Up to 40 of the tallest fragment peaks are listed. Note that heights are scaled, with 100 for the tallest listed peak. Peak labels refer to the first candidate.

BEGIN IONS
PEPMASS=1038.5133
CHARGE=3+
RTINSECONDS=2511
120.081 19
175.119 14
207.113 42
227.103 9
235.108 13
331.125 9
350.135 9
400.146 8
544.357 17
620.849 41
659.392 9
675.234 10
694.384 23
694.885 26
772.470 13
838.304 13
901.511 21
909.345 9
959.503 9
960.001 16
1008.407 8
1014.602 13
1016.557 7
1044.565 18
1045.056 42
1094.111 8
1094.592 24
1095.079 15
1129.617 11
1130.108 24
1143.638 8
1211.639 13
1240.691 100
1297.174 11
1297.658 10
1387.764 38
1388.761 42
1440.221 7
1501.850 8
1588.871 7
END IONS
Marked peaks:
  120.081 immonium F
  175.119 y1
  207.113 a2
  227.103 internal PE
  235.108 b2
  350.135 b3
  544.357 y4
  620.849 y10(2+)
  659.392 y5
  675.234 b7-17
  694.384 y11(2+)
  694.885 y11(2+) iso1
  772.470 y6
  838.304 b8-17
  901.511 y7
  909.345 b9-17
  960.001 y16(2+)
  1008.407 b10-17
  1014.602 y8
  1045.056 y18(2+)
  1094.592 y19(2+)
  1130.108 y20(2+)
  1143.638 y9
  1211.639 y21(2+)
  1240.691 y10
  1297.174 y23(2+)
  1387.764 y11
  1388.761 y11 iso1
  1440.221 y26(2+)
Peptide call: SFDGNGNYAVGISDQ(+0.98)SIFPEIELDQIKR
ID confidence: 60%
Neutral mass: 3112.518 Da

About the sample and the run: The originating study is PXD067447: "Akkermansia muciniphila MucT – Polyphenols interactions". organism=Akkermansia muciniphila ATCC BAA-835. Conditions of this sample: strain: MucT (ATCC BAA-835); material: cells; medium: basal medium; treatment: vehicle control; time: 12 h. The protease here was trypsin. Instrument and fragmentation method: Orbitrap Exploris 480, HCD.